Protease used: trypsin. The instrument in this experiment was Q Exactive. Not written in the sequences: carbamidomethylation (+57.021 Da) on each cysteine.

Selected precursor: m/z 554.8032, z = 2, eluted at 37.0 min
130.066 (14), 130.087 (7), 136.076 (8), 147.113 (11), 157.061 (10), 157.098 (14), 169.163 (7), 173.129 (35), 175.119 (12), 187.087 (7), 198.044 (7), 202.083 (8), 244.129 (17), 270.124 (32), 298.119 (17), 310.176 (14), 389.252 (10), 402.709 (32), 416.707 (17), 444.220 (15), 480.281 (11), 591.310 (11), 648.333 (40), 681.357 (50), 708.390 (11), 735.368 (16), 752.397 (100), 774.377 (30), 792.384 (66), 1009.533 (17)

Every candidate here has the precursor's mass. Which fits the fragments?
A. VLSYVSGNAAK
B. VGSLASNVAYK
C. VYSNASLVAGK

Selected: B, VGSLASNVAYK. Tally of matched b and y ions: 2 for A, 8 for B and 3 for C.

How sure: 0.99
Fragment annotation:
y1-NH3 130.09
imm. Y 136.08
y1 147.11
b2 157.10
internal-SN 202.08
b3 244.13
y2 310.18
y4 480.28
y6 681.36
y7-NH3 735.37
y7 752.40
y10 1009.53
Apparently also in the isolation window: EWGSGSDTLR/2 at m/z 554.26, with y1 175.12, y3 389.25, y5 591.31, y6 648.33, y8 792.38